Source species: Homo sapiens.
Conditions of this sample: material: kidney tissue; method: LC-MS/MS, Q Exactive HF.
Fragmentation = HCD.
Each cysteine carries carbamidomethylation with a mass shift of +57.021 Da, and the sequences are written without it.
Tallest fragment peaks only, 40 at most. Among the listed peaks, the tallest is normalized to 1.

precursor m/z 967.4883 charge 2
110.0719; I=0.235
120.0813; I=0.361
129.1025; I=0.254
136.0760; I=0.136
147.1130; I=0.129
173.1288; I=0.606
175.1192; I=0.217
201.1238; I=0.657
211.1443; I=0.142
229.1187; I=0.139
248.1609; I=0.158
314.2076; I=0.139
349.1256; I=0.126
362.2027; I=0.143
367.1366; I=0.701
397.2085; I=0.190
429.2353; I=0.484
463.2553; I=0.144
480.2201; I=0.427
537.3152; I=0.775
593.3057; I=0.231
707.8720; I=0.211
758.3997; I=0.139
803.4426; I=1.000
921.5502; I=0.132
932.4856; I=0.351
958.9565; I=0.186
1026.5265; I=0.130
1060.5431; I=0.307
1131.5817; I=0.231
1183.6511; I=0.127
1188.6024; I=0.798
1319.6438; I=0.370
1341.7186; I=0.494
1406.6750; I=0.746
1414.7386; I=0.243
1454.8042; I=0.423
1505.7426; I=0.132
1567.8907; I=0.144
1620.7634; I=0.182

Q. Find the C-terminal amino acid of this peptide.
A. S (serine).

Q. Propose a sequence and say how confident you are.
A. SILDVSMGAQEPSRPLFS (0.99)

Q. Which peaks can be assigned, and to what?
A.
- imm(F), 120.08
- a2, 173.13
- b2, 201.12
- int. PL, 211.14
- int. LD, 229.12
- b3, 314.21
- b4, 429.24
- y4, 463.26
- y7, 803.44
- y8, 932.49
- y9, 1060.54
- y10, 1131.58
- y11, 1188.60
- y12, 1319.64
- y13, 1406.68
- y14, 1505.74
- y15, 1620.76

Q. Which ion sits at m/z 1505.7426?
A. Identity of m/z 1505.7426: y14 - the last 14 residues (VSMGAQEPSRPLFS), charge 1+.